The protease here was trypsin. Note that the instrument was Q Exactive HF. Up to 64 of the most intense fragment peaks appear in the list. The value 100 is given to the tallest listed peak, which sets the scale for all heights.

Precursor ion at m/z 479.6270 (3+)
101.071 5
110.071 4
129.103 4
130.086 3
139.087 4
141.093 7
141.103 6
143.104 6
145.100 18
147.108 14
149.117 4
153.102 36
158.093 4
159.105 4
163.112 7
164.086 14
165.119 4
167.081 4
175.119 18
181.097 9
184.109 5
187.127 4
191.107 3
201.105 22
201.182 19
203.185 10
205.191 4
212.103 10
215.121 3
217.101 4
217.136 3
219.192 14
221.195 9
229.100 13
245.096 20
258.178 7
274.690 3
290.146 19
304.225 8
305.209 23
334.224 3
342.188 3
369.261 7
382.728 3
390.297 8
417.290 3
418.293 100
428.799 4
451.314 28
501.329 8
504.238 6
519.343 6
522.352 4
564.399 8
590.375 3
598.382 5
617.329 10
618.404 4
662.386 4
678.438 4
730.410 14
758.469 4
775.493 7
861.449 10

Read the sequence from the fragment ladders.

The precursor m/z of 479.6270 at charge 3+ translates to a neutral mass of 1435.859 Da.

y ions in order from the C-terminus, measured from water plus a proton (19.018):
y1 451.314: +432.296 = K(+304.21)
y2 564.399: +113.085 = L/I
y3 678.438: +114.039 = N
y4 775.493: +97.055 = P
The whole peptide (MH+) lies 661.37 above the last y ion, matching a gap, left open

Here is the b series, read from the N-terminus and starting from a proton (1.007):
b1 418.293: +417.286 = L/I with the terminal +304.21
b3 662.386: +244.093 = a gap consistent with M(+15.99) + P

From these steps alone: [+304.2054]-L<244.093>PNLK[+304.2054]. Mass does not tell L from I, so L stands for either.

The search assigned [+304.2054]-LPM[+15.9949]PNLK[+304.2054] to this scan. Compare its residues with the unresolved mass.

244.093 Da is PM[+15.9949], whose residues add up to 244.088.
Total: 1435.868 Da calculated, 1435.859 Da from the precursor.

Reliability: secure, 98%
Marked peaks:
418.29  b1
451.31  y1
305.21  intact tag
390.30  a1
564.40  y2
775.49  y4
598.38  b3-CH4SO
662.39  b3
678.44  y3
758.47  y4-NH3